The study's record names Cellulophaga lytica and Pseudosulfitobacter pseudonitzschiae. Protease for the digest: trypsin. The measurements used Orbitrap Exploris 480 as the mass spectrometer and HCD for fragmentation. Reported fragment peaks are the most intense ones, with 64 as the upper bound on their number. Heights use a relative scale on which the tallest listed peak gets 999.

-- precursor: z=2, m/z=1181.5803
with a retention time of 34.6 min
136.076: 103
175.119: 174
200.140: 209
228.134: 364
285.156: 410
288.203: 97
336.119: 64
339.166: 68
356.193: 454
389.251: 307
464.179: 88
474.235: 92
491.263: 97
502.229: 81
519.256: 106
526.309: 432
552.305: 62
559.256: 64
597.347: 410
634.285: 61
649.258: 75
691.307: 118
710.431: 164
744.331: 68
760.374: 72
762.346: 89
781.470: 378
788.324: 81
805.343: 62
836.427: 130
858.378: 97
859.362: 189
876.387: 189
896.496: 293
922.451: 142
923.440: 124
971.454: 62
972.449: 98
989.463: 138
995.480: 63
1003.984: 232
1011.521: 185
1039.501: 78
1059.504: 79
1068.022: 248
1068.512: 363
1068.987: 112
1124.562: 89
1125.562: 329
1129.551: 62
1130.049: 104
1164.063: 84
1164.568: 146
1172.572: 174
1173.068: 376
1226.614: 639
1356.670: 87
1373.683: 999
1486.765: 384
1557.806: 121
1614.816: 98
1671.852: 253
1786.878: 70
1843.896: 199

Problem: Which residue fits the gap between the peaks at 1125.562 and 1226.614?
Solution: A gap of 101.052 fits threonine (T), residue mass 101.048.

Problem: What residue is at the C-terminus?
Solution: It is arginine (R).

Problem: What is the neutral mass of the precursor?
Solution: 2361.146 Da, i.e. (m/z − 1.00728) × 2.

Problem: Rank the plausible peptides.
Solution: {"NLGAYGDGGAIFTNDDALAHTLR": "99%"}

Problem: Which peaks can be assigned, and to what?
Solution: 1373.683: y12; 1226.614: y11; 356.193: b4; 526.309: y4; 285.156: b3; 597.347: y5; 1486.765: y13; 781.470: y7; 1173.068: p-NH3++; 228.134: b2; 1125.562: y10; 389.251: y3; 896.496: y8; 1671.852: y16; 1068.022: y21++; 1003.984: y19++; 200.140: a2; 1843.896: y18; 859.362: b10-NH3; 876.387: b10; 1011.521: y9; 175.119: y1; 1172.572: p-H2O++; 710.431: y6; 922.451: y18++; 989.463: b11; 836.427: y16++; 1557.806: y14; 691.307: b7; 519.256: b5; 136.076: imm. Y; 972.449: b11-NH3; 1614.816: y15; 288.203: y2; 491.263: a5; 858.378: b10-H2O; 1124.562: y22++; 788.324: b9-NH3; 502.229: b5-NH3; 1059.504: y21-NH3++; 1039.501: y20++; 1786.878: y17; 339.166: b4-NH3; 336.119: int(YGD); 559.256: b6-NH3; 971.454: b11-H2O; 805.343: b9

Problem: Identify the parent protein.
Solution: DegT/DnrJ/EryC1/StrS aminotransferase (Celly_1620, F0RAA0, Cellulophaga lytica), residues 188 to 210.

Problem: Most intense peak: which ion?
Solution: m/z 1373.683 is identified as y12, representing the last 12 residues (FTNDDALAHTLR), charge 1+.

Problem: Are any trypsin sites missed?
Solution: The peptide contains none.

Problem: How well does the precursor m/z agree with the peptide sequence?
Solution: The expected m/z is 1181.5747, making the error +4.7 ppm.